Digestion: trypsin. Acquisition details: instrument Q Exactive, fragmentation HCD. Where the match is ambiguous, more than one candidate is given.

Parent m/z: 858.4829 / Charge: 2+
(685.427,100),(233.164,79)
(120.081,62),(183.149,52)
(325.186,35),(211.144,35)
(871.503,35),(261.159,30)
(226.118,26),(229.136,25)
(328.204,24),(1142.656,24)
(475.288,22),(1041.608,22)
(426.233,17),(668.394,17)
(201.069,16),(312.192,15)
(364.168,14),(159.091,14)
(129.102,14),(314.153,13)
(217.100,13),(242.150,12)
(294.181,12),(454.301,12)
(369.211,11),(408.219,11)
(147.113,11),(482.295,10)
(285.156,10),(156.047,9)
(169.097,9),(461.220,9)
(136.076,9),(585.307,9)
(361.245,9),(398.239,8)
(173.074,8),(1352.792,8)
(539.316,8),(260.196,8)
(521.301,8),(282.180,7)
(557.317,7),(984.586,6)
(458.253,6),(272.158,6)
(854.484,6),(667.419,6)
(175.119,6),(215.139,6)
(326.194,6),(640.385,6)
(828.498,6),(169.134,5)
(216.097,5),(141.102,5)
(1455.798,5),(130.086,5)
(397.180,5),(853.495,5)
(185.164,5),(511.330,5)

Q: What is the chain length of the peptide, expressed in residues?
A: Peptide length = 15 residues.

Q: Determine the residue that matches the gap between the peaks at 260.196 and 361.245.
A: It works out to 101.049, which fits threonine (T) (residue mass 101.048).

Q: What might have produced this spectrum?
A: FICPLTGLWPINTLK
P(correct): 99%

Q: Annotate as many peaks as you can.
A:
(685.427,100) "y6+",(233.164,79) "a2+"
(120.081,62) "imm(F)",(183.149,52) "PL-CO internal"
(325.186,35) "PIN internal",(211.144,35) "PL internal"
(871.503,35) "y7+",(261.159,30) "b2+"
(226.118,26) "n/a",(229.136,25) "n/a"
(328.204,24) "n/a",(1142.656,24) "y10+"
(475.288,22) "y4+",(1041.608,22) "y9+"
(426.233,17) "PINT internal",(668.394,17) "y6-NH3+"
(201.069,16) "CP internal",(312.192,15) "PLT internal"
(364.168,14) "b3+",(159.091,14) "imm(W)"
(129.102,14) "y1-H2O+",(314.153,13) "ICP internal"
(217.100,13) "IC internal",(242.150,12) "n/a"
(294.181,12) "PLT-H2O internal",(454.301,12) "n/a"
(369.211,11) "PLTG internal",(408.219,11) "n/a"
(147.113,11) "y1+",(482.295,10) "PLTGL internal"
(285.156,10) "n/a",(156.047,9) "n/a"
(169.097,9) "n/a",(461.220,9) "b4+"
(136.076,9) "n/a",(585.307,9) "n/a"
(361.245,9) "y3+",(398.239,8) "n/a"
(173.074,8) "CP-CO internal",(1352.792,8) "y12+"
(539.316,8) "PINTL internal",(260.196,8) "y2+"
(521.301,8) "n/a",(282.180,7) "n/a"
(557.317,7) "n/a",(984.586,6) "y8+"
(458.253,6) "n/a",(272.158,6) "LTG internal"
(854.484,6) "y7-NH3+",(667.419,6) "y6-H2O+"
(175.119,6) "n/a",(215.139,6) "LT internal"
(326.194,6) "n/a",(640.385,6) "n/a"
(828.498,6) "n/a",(169.134,5) "n/a"
(216.097,5) "NT internal",(141.102,5) "n/a"
(1455.798,5) "y13+",(130.086,5) "y1-NH3+"
(397.180,5) "n/a",(853.495,5) "y7-H2O+"
(185.164,5) "n/a",(511.330,5) "n/a"

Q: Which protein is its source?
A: Beta-2-glycoprotein 1 (APOH, P02749), residues 64 to 78.

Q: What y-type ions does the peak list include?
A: y1, y2, y3, y4, y6, y7, y8, y9, y10, y12 and y13.